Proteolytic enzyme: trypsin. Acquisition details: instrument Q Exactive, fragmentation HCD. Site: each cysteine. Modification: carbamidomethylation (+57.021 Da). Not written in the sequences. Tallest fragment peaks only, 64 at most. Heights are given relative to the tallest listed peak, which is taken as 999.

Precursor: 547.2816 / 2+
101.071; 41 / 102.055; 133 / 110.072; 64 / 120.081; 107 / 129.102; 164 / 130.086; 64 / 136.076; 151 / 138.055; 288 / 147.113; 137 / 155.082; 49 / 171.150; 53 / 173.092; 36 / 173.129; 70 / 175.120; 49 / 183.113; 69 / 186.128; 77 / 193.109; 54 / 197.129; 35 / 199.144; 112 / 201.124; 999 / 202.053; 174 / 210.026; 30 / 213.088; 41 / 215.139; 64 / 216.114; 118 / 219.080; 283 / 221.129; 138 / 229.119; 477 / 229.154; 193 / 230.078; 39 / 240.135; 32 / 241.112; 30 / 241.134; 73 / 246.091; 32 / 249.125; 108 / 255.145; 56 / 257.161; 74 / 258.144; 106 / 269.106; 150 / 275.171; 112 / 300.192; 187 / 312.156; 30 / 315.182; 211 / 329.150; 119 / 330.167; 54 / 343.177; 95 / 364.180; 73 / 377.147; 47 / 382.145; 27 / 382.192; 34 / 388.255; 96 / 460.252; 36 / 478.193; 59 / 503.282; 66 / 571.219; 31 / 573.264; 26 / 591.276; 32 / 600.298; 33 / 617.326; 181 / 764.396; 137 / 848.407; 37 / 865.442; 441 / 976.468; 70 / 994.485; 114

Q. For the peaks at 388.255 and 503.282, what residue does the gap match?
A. Observed difference: 115.027. Matching residue: aspartate (D). Residue mass: 115.027.

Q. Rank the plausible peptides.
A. VETFNDLQK
Estimated confidence: near certain

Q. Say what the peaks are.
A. 201.124 [a2], 229.119 [b2], 865.442 [y7], 617.326 [y5], 129.102 [y1-H2O], 221.129 [int. TF-CO], 764.396 [y6], 147.113 [y1], 102.055 [immonium E], 994.485 [y8], 275.171 [y2], 249.125 [int. TF], 120.081 [immonium F], 258.144 [y2-NH3], 388.255 [y3], 257.161 [y2-H2O], 976.468 [y8-H2O], 503.282 [y4], 130.086 [y1-NH3], 478.193 [int. TFND], 330.167 [b3], 377.147 [int. FND], 101.071 [immonium Q], 230.078 [int. ND], 848.407 [y7-NH3], 600.298 [y5-NH3], 591.276 [b5], 312.156 [b3-H2O], 573.264 [b5-H2O]

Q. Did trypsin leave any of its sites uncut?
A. None present.